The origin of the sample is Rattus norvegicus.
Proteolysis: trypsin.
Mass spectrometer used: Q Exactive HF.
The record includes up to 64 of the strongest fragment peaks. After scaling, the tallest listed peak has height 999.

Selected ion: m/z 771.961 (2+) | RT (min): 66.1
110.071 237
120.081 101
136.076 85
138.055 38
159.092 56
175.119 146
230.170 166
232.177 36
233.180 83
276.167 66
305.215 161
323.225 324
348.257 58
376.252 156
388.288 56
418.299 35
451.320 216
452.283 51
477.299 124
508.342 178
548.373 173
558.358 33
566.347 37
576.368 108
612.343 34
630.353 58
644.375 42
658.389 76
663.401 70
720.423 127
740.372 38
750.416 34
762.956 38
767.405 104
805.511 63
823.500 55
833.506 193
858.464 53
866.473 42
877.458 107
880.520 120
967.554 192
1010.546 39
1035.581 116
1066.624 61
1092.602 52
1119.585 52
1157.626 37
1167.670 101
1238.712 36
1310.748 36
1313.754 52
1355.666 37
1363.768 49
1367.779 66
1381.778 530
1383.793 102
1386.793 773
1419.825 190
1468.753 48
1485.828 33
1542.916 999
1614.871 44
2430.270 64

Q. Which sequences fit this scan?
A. (+304.21)-ATVSGLW(+15.99)GK(+304.21)
Est. probability: 0.90

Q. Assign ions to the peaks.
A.
mz,ion
159.092,imm W
305.215,tag ion
348.257,a1
376.252,b1
451.320,y1
477.299,b2
508.342,y2
548.373,a3
558.358,b3-H2O
576.368,b3
663.401,b4
720.423,b5
762.956,prec-H2O++
805.511,a6
823.500,y4
833.506,b6
880.520,y5
967.554,y6
1035.581,b7
1066.624,y7
1092.602,b8
1167.670,y8
1542.916,prec

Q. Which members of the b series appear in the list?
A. b1, b2, b3, b4, b5, b6, b7 and b8.

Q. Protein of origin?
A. Hemoglobin subunit beta-2 (P11517), residues 10 to 18.

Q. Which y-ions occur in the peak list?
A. y1, y2, y4, y5, y6, y7 and y8.